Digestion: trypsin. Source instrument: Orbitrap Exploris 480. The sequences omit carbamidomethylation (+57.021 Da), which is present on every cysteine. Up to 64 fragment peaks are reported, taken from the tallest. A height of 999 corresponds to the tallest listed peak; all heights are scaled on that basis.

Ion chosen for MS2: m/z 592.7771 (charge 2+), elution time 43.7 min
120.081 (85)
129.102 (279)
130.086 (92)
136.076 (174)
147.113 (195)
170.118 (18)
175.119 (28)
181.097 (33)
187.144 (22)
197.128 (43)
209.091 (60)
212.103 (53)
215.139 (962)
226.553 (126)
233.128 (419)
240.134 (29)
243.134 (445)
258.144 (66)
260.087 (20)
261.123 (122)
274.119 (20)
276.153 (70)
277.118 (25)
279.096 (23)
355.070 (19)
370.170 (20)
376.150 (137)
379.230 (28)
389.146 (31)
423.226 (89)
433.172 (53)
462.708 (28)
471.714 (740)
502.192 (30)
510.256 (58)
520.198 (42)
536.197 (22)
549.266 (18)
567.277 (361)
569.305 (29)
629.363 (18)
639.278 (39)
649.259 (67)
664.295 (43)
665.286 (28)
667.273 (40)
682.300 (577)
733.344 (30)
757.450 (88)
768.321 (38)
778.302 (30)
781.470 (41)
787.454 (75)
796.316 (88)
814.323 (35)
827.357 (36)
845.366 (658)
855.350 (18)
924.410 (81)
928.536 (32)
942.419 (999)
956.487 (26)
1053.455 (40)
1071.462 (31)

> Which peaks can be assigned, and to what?
120.08 → immonium F
129.10 → y1-18
130.09 → y1-17
136.08 → immonium Y
147.11 → y1
215.14 → a2
233.13 → internal-PY-28
243.13 → b2
258.14 → y2-18
260.09 → internal-DGS
261.12 → internal-PY
276.15 → y2
277.12 → internal-FE
279.10 → internal-YD
376.15 → internal-PYD
423.23 → y3
433.17 → internal-PYDG
462.71 → y8-18^2
471.71 → y8^2
510.26 → y4
549.27 → y5-18
567.28 → y5
664.30 → y6-18
667.27 → internal-PYDGSF
682.30 → y6
827.36 → y7-18
845.37 → y7
924.41 → y8-18
942.42 → y8
1053.46 → y9-18
1071.46 → y9

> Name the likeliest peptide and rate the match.
IEPYDGSFEK
How sure: 99%

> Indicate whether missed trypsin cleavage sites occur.
No missed cleavages.

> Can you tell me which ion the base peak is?
Ion: y8. m/z: 942.419. Corresponds to the last 8 residues (PYDGSFEK), charge 1+.

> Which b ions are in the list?
b2.

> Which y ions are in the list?
y1, y2, y3, y4, y5, y6, y7, y8 and y9.